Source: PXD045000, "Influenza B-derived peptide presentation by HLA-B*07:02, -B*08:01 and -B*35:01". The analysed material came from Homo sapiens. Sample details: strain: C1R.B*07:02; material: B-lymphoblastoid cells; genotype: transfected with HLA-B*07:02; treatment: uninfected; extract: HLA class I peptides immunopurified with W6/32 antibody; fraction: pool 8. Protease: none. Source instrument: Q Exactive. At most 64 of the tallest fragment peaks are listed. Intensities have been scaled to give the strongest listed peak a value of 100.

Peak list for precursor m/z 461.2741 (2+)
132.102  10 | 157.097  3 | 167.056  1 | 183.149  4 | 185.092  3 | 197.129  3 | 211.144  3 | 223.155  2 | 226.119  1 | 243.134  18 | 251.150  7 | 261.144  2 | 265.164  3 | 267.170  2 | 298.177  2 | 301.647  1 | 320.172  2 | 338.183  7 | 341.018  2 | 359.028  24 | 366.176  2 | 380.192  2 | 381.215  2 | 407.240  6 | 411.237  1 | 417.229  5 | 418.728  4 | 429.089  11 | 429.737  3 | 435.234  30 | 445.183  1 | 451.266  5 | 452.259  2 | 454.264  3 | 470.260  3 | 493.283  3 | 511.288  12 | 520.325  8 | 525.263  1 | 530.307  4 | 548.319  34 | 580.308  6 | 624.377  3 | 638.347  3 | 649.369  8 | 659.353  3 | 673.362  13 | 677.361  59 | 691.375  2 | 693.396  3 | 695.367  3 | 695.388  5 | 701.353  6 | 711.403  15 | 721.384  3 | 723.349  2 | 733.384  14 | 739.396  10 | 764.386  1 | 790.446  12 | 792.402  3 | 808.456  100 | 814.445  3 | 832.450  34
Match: IPSIHIEL
P(correct): 99%
Mods: none
Formula: C43H72N10O12
Share of listed intensity explained: 63%
Precursor neutral mass: 920.534 Da
Peak annotations: 808.456 -> y7; 677.361 -> int PSIHIE; 548.319 -> b5; 435.234 -> int PSIH; 243.134 -> y2-18; 711.403 -> y6; 790.446 -> b7; 511.288 -> y4; 132.102 -> y1; 520.325 -> a5; 251.150 -> int IH; 338.183 -> int SIH; 451.266 -> int SIHI; 183.149 -> a2; 530.307 -> b5-18; 624.377 -> y5; 693.396 -> y6-18; 157.097 -> int PS-28; 211.144 -> b2; 185.092 -> int PS; 223.155 -> int IH-28; 261.144 -> y2; 298.177 -> b3; 380.192 -> int HIE; 320.172 -> int SIH-18